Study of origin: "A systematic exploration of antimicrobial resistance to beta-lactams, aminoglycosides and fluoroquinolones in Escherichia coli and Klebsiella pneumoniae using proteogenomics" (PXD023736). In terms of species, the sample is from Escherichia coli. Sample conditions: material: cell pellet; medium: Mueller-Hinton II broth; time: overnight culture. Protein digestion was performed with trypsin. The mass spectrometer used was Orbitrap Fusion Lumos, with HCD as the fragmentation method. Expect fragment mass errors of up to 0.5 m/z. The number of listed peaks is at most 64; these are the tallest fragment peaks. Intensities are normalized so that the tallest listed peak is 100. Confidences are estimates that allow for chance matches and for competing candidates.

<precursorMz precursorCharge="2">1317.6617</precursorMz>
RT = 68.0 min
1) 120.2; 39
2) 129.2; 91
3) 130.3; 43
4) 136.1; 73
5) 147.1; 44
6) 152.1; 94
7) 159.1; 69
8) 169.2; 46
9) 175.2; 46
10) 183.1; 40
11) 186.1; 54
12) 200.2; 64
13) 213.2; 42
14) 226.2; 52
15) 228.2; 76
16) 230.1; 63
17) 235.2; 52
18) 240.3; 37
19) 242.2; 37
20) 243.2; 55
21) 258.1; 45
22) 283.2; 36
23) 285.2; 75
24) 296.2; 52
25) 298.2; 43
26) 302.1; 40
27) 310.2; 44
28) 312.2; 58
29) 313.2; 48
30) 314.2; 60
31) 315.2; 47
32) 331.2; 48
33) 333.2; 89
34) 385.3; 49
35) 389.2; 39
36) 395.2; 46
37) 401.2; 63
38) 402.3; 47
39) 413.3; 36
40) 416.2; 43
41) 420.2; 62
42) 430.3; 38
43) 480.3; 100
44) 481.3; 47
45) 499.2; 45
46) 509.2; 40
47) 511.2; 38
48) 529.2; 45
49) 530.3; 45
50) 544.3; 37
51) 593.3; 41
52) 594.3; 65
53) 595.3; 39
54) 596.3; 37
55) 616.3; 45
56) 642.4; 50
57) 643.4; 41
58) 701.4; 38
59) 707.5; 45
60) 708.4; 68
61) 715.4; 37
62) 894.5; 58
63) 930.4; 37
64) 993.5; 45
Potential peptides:
  NIGVNDWQPHANPVVVWDIFGEK (fairly high)
Mods: none
Elemental formula: C122H176N32O34
Monoisotopic mass: 2633.3027 Da
Share of listed intensity explained: 26%
Bond coverage: 9 of 22
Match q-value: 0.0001
Stretches of unproven order: N1-I2, V4-V15, G21-E22
Ions assigned:
- 120.2: immonium F
- 129.2: y1-H2O
- 147.1: y1
- 159.1: immonium W
- 200.2: a2
- 228.2: b2
- 285.2: b3
- 333.2: y3
- 480.3: y4
- 593.3: y5
- 708.4: y6
- 894.5: y7
- 993.5: y8